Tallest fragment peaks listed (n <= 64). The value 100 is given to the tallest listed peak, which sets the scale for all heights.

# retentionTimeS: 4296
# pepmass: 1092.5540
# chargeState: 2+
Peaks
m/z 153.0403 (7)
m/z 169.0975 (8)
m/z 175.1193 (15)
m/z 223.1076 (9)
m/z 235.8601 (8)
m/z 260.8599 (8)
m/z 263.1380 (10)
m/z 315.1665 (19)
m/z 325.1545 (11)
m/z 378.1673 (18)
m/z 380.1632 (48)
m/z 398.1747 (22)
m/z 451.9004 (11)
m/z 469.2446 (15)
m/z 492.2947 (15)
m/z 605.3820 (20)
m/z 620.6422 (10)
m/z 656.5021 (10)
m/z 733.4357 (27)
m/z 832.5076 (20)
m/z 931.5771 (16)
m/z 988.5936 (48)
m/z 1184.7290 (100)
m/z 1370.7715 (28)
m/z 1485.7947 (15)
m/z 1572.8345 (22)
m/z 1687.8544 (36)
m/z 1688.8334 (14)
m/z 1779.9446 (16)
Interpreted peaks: [(1184.7290, "y11"), (380.1632, "b3-18"), (988.5936, "y9"), (1687.8544, "y16"), (1370.7715, "y13"), (733.4357, "y6"), (398.1747, "b3"), (1572.8345, "y15"), (832.5076, "y7"), (605.3820, "y5"), (378.1673, "YVD internal"), (931.5771, "y8"), (1485.7947, "y14"), (175.1193, "y1"), (492.2947, "y4"), (263.1380, "YV internal")]
Candidate peptides:
1. FSYVDSN(+0.98)GEPVGVVQLGFLR	firm
Modifications: deamidation on N7 | Bonds covered: 13 of 19 | Observed mass: 2183.093 Da | Order not shown by the fragments: F1-Y3, G8-E9, P10-V11, G17-L19

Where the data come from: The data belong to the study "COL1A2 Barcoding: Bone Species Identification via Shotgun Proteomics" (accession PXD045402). The study develops a collagen (COL1A2) protein barcoding method that identifies the species of fragmentary bones by shotgun proteomics and sequence database searches. Bone samples from 30 vertebrate species, from mammals to fish, were analysed. Sample details: material: bone; organism: Xiphias gladius (swordfish); extract: EDTA-decalcified, heat-gelatinized collagen, trypsin digest. The digest was prepared with trypsin. MS/MS on Q Exactive, fragmentation by HCD.